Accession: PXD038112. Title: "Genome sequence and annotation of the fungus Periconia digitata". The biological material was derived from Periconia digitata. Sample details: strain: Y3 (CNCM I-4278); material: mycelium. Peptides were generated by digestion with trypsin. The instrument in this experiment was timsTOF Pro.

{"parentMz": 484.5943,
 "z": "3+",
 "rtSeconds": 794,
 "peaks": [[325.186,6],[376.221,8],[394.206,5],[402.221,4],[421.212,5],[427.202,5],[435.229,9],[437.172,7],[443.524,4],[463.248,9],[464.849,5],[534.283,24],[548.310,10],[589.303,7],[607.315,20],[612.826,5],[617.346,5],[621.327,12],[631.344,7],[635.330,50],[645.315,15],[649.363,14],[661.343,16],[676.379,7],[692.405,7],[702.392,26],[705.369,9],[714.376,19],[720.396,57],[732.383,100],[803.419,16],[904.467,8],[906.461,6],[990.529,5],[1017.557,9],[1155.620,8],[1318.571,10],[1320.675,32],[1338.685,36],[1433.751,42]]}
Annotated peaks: 376.221 is y4 | 463.248 is y5 | 534.283 is y6 | 635.330 is y7 | 732.383 is y8 | 803.419 is y9 | 402.221 is y9++ | 904.467 is y10 | 1017.557 is y11 | 621.327 is y13++ | 1338.685 is y14 | 435.229 is b4 | 548.310 is b5 | 649.363 is b6 | 325.186 is b6++ | 720.396 is b7 | 714.376 is y8-H2O | 1320.675 is y14-H2O | 661.343 is y14-NH3++ | 631.344 is b6-H2O | 702.392 is b7-H2O | 692.405 is a7 | 607.315 is internal PSHLTA
Sequences that fit:
* LPSHLTAPTASSAAK, high, 99%
PTMs: none; Theoretical neutral mass: 1450.7780 Da; Error: -11.6 ppm; Intensity explained: 77%; Bond coverage: 10 of 14; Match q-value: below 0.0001; Organism: Periconia digitata; Precursor neutral mass: 1450.761 Da; Order not shown by the fragments: S3-H4, S12-K15